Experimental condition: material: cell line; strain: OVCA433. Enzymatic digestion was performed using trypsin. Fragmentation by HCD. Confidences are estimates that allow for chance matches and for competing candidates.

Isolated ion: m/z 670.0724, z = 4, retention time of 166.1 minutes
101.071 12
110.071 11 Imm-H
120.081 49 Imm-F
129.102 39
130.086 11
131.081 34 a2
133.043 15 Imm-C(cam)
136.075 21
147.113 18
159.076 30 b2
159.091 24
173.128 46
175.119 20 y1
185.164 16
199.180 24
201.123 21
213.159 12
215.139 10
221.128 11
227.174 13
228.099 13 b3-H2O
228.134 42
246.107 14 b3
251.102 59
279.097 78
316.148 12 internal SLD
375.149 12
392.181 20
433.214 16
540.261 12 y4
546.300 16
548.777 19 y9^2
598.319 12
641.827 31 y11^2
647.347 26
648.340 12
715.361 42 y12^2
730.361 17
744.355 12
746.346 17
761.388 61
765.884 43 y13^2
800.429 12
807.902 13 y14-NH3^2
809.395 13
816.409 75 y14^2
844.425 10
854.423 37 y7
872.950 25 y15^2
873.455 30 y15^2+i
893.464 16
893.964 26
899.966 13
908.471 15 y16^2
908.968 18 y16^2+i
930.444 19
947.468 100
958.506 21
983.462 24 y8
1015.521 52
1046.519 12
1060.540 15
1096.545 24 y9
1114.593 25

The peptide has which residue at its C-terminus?
Arginine, R.

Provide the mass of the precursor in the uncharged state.
Neutral mass: 2676.260 Da; formula: (m/z − 1.00728) × 4.

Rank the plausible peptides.
  SASLDNGGC(+57.02)ALTTFSVLEGEKNNHR - almost certain, 99%

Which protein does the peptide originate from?
Sterol O-acyltransferase 1 (SOAT1, P35610), residues 84 to 108.

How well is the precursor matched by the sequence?
m/z (calc) = 670.0713; error = +1.6 ppm.

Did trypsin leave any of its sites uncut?
The number of missed sites is 1: after K21.